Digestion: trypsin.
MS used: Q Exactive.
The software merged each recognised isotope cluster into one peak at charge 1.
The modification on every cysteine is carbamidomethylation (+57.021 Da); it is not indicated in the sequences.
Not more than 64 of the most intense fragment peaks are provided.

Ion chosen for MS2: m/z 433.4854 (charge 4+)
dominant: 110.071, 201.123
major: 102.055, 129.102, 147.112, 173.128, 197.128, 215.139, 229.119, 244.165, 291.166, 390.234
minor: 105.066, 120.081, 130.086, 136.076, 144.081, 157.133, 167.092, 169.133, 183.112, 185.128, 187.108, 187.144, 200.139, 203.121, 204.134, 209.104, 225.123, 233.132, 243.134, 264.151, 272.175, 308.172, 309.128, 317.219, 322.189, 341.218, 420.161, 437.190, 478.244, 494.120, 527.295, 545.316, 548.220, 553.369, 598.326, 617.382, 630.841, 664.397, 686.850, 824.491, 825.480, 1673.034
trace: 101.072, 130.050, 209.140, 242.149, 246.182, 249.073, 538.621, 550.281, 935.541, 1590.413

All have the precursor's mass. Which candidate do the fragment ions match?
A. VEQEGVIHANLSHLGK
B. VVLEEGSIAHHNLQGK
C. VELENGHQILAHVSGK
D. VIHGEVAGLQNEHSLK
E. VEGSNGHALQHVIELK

The answer is C.

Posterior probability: 0.99
Fragment ions:
imm(Q)	101.072
imm(E)	102.055
imm(H)	110.071
y1-18	129.102
y1-17	130.086
y1	147.112
internal-LA-28	157.133
internal-LA	185.128
y2-17	187.108
a2	201.123
y2	204.134
internal-AH	209.104
internal-EL-28	215.139
internal-EL-18	225.123
b2	229.119
internal-QI	242.149
internal-EL	243.134
y5(2+)	264.151
y3	291.166
internal-AHV	308.172
internal-NGH	309.128
internal-LAH	322.189
y4	390.234
internal-NGHQ	437.190
y5	527.295
y10(2+)	545.316
y6	598.326
y12(2+)	630.841
y13-17(2+)	686.850
y8	824.491
y9-17	935.541